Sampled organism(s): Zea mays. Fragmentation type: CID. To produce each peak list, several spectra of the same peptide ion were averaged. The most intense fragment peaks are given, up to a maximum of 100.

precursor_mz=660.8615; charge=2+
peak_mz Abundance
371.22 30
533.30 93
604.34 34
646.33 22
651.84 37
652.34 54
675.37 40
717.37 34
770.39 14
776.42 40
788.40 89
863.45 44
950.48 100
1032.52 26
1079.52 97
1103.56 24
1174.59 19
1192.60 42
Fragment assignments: y5 533.30 | y6 +A 604.34 | y7 +A 675.37 | y8 +T 776.42 | y9 +S 863.45 | y10 +S 950.48 | y11 +E 1079.52 | y12 +L 1192.60 | b3 +KLE 371.22 | b6 +SST 646.33 | b7 +A 717.37 | b8 +A 788.40 | b10 +PF 1032.52 | b11 +A 1103.56 | b12 +A 1174.59 | b8-18 770.39 | parent-18^2 651.84 | parent-17^2 652.34
Possible sequences:
#1 KLESSTAAPFAAK (0.99)
Modifications: none
Chemical formula: C59H97N15O19
Calculated monoisotopic mass: 1319.7085 Da